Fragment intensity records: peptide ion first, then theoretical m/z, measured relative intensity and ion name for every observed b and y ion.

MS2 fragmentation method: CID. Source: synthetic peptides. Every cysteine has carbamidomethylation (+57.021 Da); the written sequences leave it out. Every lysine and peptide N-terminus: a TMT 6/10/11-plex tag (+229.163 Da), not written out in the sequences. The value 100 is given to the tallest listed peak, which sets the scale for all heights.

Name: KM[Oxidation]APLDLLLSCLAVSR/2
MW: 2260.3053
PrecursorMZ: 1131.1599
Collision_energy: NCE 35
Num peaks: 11
587.428 67 b1
792.403 33 y7
805.501 33 b3
905.487 33 y8
915.535 33 b12 2+
1000.588 33 b14 2+
1018.571 33 y9
1131.655 67 y10
1456.819 100 y13
1527.856 33 y14
1674.892 33 y15

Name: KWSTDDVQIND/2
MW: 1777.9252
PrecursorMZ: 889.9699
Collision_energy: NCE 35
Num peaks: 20
361.172 1 y3
489.230 2 y4
538.811 22 b5 2+
587.428 8 b1
588.299 3 y5
596.324 49 b6 2+
645.858 23 b7 2+
703.326 1 y6
709.888 100 b8 2+
766.430 65 b9 2+
773.507 3 b2
823.451 55 b10 2+
860.539 2 b3
961.587 1 b4
1076.614 11 b5
1191.641 13 b6
1192.512 7 y10
1290.709 13 b7
1418.768 7 b8
1531.852 2 b9

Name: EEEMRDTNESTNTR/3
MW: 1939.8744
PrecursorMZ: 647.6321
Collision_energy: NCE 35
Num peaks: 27
276.167 2 y2
359.213 5 b1
390.210 1 y3
452.723 7 b5 2+
461.715 9 y8 2+
488.255 14 b2
491.257 5 y4
510.237 16 b6 2+
560.761 3 b7 2+
578.289 23 y5
597.279 2 y10 2+
617.298 70 b3
662.799 100 y11 2+
682.304 20 b9 2+
707.332 6 y6
725.820 7 b10 2+
727.320 13 y12 2+
748.339 8 b4
776.343 7 b11 2+
791.842 9 y13 2+
821.375 5 y7
833.365 18 b12 2+
883.889 14 b13 2+
904.440 2 b5
922.422 14 y8
1019.467 4 b6
1037.449 7 y9